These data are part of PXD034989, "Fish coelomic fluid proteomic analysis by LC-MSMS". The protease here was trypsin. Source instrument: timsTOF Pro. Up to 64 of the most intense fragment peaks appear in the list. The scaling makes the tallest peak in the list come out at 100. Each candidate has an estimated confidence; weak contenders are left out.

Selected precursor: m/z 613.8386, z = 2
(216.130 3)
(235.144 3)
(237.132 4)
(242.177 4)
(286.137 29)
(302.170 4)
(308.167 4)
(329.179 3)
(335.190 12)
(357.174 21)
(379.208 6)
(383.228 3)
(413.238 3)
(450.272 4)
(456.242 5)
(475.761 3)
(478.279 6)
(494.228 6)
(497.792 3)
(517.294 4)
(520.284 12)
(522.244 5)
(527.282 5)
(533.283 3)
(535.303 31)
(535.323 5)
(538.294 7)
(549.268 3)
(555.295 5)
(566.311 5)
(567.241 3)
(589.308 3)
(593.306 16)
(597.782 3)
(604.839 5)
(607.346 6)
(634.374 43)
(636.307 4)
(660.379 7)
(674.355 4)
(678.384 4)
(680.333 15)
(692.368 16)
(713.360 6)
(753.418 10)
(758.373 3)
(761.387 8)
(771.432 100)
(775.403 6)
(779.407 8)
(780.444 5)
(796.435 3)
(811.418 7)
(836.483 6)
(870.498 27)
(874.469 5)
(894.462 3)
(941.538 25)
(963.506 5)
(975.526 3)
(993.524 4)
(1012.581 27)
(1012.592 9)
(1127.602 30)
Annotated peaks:
m/z 335.19: y3 +TSK
m/z 535.30: y5 +SI
m/z 634.37: y6 +V
m/z 771.43: y7 +H
m/z 870.50: y8 +V
m/z 941.54: y9 +A
m/z 1012.58: y10 +A
m/z 1127.60: y11 +D
m/z 286.14: b3 +VDA
m/z 357.17: b4 +A
m/z 456.24: b5 +V
m/z 593.31: b6 +H
m/z 692.37: b7 +V
m/z 779.41: b8 +S
m/z 993.52: b10 +IT
m/z 216.13: y2-H2O
m/z 517.29: y5-H2O
m/z 753.42: y7-H2O
m/z 497.79: y10-H2O++
m/z 555.30: y11-H2O++
m/z 674.36: b7-H2O
m/z 761.39: b8-H2O
m/z 874.47: b9-H2O
m/z 975.53: b10-H2O
m/z 329.18: a4
m/z 604.84: p-H2O++
m/z 237.13: internal-VH
m/z 302.17: internal-SIT
m/z 379.21: internal-AAVH
Hits:
1) VDAAVHVSITSK - 0.99
Mods: none
Error: -3.3 ppm
Bond coverage: 10 of 11
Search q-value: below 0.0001
Protein match: Matrix metallopeptidase 30 (mmp30, A0A8C9YZN0)
Residues: 386-397